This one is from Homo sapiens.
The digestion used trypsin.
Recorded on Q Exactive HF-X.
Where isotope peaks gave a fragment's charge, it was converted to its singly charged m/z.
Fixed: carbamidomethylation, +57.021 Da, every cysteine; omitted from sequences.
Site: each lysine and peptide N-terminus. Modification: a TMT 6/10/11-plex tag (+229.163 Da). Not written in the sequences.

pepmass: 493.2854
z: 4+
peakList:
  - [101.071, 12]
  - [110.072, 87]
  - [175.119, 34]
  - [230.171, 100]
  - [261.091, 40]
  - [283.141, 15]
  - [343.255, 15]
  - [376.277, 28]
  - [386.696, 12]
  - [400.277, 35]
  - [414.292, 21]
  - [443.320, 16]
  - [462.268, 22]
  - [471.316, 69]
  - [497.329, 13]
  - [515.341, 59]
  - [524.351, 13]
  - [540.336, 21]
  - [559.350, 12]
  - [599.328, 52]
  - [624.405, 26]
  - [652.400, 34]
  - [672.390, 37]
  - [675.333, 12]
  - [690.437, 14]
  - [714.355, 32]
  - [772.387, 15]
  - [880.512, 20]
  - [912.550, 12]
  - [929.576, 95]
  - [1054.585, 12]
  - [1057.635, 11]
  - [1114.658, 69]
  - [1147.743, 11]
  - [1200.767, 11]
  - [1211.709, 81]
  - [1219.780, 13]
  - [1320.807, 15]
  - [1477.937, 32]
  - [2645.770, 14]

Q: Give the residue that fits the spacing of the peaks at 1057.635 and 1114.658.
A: The match is glycine (G): gap 57.023, residue mass 57.021.

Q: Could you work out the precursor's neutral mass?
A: The calculation (m/z − 1.00728) × 4 returns 1969.112 Da.

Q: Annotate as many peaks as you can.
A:
y1 +R	175.119
y6	929.576
y7 +Q	1057.635
y8 +G	1114.658
y9 +P	1211.709
b1 +L	343.255
b2 +G	400.277
b3 +A	471.316
b5 +SN	672.390
y6-NH3	912.550
b4-H2O	540.336
a3	443.320
internal-PGQ	283.141
immonium Q	101.071
tag ion	230.171

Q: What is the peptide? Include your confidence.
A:
#1 LGASNSPGQPNSVKR - 0.99